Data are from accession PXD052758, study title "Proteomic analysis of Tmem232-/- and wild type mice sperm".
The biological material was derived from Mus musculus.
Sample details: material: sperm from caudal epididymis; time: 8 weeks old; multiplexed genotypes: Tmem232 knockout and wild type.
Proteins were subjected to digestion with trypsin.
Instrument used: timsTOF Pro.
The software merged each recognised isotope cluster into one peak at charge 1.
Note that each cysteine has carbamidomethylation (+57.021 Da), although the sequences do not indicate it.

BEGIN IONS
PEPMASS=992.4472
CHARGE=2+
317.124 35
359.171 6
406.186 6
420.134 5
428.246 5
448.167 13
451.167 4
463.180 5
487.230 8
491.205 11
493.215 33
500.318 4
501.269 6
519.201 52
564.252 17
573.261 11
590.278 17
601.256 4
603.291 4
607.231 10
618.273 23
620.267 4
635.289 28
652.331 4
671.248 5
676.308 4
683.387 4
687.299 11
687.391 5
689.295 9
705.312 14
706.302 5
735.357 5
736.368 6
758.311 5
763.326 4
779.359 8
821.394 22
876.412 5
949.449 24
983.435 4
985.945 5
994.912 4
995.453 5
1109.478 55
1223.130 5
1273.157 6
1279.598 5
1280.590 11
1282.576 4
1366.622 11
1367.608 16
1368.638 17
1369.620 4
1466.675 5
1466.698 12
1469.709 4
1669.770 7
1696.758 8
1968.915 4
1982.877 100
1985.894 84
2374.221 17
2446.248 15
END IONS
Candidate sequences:
  CGVMAVSGLCQSVAASCAR	near certain, 99%
Mods: only the fixed ones; Calculated mass: 1982.8795 Da; Bonds covered: 12 of 18; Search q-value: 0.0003; Neutral mass: 1982.880 Da; Residues whose order the peaks leave open: C1-V3, G8-L9, S12-V13, C17-R19
Annotation:
317.124	b3
359.171	GVMA internal
406.186	y3
448.167	b4
493.215	y4
519.201	b5
564.252	y5
590.278	a6
618.273	b6
635.289	y6
687.299	b7-H2O
705.312	b7
821.394	y8
949.449	y9
983.435	precursor-H2O²⁺
1109.478	y10
1279.598	y12
1366.622	y13